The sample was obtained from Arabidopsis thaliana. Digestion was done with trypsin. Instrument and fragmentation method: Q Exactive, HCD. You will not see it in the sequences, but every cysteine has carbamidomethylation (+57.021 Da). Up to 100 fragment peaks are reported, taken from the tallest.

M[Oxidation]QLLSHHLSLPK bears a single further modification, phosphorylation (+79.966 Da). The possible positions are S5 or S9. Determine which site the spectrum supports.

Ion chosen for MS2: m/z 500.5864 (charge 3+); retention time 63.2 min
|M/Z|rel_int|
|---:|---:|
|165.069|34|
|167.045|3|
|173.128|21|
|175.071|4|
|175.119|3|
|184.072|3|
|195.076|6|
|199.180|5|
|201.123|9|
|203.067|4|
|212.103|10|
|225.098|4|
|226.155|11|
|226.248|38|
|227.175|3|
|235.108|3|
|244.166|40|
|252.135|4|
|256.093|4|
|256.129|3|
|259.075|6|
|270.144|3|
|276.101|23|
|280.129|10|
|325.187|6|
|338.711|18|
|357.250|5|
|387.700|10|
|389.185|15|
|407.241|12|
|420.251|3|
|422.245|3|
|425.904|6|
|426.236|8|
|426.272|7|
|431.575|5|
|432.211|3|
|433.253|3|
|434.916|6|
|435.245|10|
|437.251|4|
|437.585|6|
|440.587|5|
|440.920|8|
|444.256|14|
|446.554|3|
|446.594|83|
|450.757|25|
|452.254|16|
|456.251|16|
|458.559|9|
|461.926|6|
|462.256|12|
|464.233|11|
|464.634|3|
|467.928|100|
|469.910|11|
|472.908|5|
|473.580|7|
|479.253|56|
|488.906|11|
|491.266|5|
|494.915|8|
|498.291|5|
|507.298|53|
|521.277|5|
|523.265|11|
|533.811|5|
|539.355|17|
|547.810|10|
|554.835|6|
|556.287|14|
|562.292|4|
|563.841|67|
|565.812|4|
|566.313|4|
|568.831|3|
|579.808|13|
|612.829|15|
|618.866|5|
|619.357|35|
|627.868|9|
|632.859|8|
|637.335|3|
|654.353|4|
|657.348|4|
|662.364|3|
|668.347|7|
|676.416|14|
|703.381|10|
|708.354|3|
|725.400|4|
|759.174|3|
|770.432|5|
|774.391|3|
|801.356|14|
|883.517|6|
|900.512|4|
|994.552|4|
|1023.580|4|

Modification at S9 explains y6^2 at 387.700, y5 at 637.335 and y6 at 774.391; modification at S5 does not. With the modification at S9, the peptide reads M[Oxidation]QLLSHHLS[Phospho]LPK.

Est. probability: 0.99
Fragment ions:
173.128 → internal LS-CO
199.180 → internal LL-CO
201.123 → internal LS
212.103 → b2-CH4SO
225.098 → internal SH
226.155 → y2-H2O
227.175 → internal LL
244.166 → y2
259.075 → b2-NH3
276.101 → b2
325.187 → b3-CH4SO
338.711 → y6-H3PO4^2
357.250 → y3
387.700 → y6^2
389.185 → b3
407.241 → y7-H3PO4^2
426.272 → y4-H3PO4
432.211 → b7^2
450.757 → y8-H3PO4^2
467.928 → precursor-H3PO4^3
479.253 → precursor-CH4SO^3
494.915 → precursor-NH3^3
507.298 → y9-H3PO4^2
523.265 → b9-H3PO4^2
539.355 → y5-H3PO4
556.287 → y9^2
563.841 → y10-H3PO4^2
579.808 → b10-H3PO4^2
612.829 → y10^2
627.868 → y11-H3PO4^2
637.335 → y5
662.364 → b6-CH4SO
668.347 → y11-NH3^2
676.416 → y6-H3PO4
708.354 → b6-H2O
774.391 → y6
900.512 → y8-H3PO4